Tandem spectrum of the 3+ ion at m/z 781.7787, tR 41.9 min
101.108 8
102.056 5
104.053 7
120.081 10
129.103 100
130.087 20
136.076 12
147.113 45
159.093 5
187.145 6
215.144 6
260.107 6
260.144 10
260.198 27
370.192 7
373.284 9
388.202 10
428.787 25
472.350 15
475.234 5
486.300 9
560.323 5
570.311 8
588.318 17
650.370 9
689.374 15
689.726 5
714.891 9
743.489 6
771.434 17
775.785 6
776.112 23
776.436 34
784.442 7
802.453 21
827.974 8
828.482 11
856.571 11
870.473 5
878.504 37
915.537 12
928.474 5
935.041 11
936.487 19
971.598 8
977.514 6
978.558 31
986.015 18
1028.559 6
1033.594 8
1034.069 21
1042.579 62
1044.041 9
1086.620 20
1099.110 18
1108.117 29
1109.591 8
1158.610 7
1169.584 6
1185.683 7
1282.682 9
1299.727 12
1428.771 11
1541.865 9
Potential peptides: {"KMQSITILENVDDIRDVLLK": 0.99}
Mods: none | Elemental formula: C102H179N27O33S | Matched intensity: 84% | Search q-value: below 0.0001 | Organism: Methanococcus maripaludis | Residues the ladder does not order: R15-D16
Annotated peaks:
101.108 8 a1
102.056 5 Imm-E
104.053 7 Imm-M
120.081 10 n/a
129.103 100 y1-H2O
130.087 20 y1-NH3
136.076 12 n/a
147.113 45 y1
159.093 5 n/a
187.145 6 y3²⁺
215.144 6 n/a
260.107 6 internal-MQ
260.144 10 b2
260.198 27 y2
370.192 7 b3-H2O
373.284 9 y3
388.202 10 b3
428.787 25 y7²⁺
472.350 15 y4
475.234 5 b4
486.300 9 y8²⁺
560.323 5 a5
570.311 8 b5-H2O
588.318 17 b5
650.370 9 y11²⁺
689.374 15 b6
689.726 5 n/a
714.891 9 y12²⁺
743.489 6 y6
771.434 17 y13²⁺
775.785 6 n/a
776.112 23 n/a
776.436 34 n/a
784.442 7 b7-H2O
802.453 21 b7
827.974 8 y14²⁺
828.482 11 y14²⁺ M+1
856.571 11 y7
870.473 5 n/a
878.504 37 y15²⁺
915.537 12 b8
928.474 5 n/a
935.041 11 y16²⁺
936.487 19 b16²⁺
971.598 8 y8
977.514 6 b17-NH3²⁺
978.558 31 y17²⁺
986.015 18 b17²⁺
1028.559 6 n/a
1033.594 8 y18-H2O²⁺
1034.069 21 y18-NH3²⁺
1042.579 62 y18²⁺
1044.041 9 n/a
1086.620 20 y9
1099.110 18 b19²⁺
1108.117 29 y19²⁺
1109.591 8 n/a
1158.610 7 b10
1169.584 6 n/a
1185.683 7 y10
1282.682 9 n/a
1299.727 12 y11
1428.771 11 y12
1541.865 9 y13

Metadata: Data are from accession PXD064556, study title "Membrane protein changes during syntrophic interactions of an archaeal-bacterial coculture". Organisms in this study: Nitratidesulfovibrio vulgaris str. Hildenborough and Methanococcus maripaludis S2. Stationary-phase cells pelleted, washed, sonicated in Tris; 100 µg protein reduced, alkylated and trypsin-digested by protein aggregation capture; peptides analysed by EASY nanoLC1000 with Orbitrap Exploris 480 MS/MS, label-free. Conditions of this sample: material: whole cells; medium: CCMA medium, anaerobic, 37 °C; time: stationary phase. The protease used was trypsin. Acquired on Orbitrap Exploris 480 with HCD.